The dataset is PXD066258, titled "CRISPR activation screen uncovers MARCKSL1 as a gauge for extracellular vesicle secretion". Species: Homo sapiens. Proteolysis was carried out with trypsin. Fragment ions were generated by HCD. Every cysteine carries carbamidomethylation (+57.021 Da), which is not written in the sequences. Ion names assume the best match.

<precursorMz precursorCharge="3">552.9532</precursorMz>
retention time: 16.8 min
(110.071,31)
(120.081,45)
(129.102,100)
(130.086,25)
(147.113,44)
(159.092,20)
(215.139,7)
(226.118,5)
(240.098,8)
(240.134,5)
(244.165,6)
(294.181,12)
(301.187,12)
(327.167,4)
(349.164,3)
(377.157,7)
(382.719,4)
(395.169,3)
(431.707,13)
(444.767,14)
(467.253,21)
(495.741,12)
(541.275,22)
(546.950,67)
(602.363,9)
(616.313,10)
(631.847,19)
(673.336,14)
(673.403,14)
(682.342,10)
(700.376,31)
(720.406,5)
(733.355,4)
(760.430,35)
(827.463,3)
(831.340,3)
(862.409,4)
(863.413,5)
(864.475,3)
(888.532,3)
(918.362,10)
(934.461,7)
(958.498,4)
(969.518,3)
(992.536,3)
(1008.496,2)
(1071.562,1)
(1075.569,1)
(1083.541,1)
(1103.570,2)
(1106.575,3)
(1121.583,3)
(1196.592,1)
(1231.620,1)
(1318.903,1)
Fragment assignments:
110.071 → H immonium
120.081 → F immonium
129.102 → y1-18
130.086 → y1-17
147.113 → y1
240.098 → b2-18
294.181 → y2
377.157 → b3-18
395.169 → b3
467.253 → y11(3+)
495.741 → b8-18(2+)
546.950 → precursor-18(3+)
616.313 → b10-18(2+)
631.847 → y10(2+)
673.336 → b11-18(2+)
682.342 → b11(2+)
700.376 → y11(2+)
720.406 → y6
1008.496 → b8
1103.570 → b9-18
1121.583 → b9
1231.620 → b10-18
Suggested sequence: EQHKREEAIQNFK
Est. probability: 99%
Calculated mass: 1655.8380 Da
Mass error: -0.1 ppm
Intensity explained: 67%
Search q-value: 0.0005
From protein: Transcription elongation regulator 1 (TCERG1, O14776)
Taxon: Homo sapiens
Measured neutral mass: 1655.838 Da
Residues the ladder does not order: E1-Q2, K4-E7, Q10-N11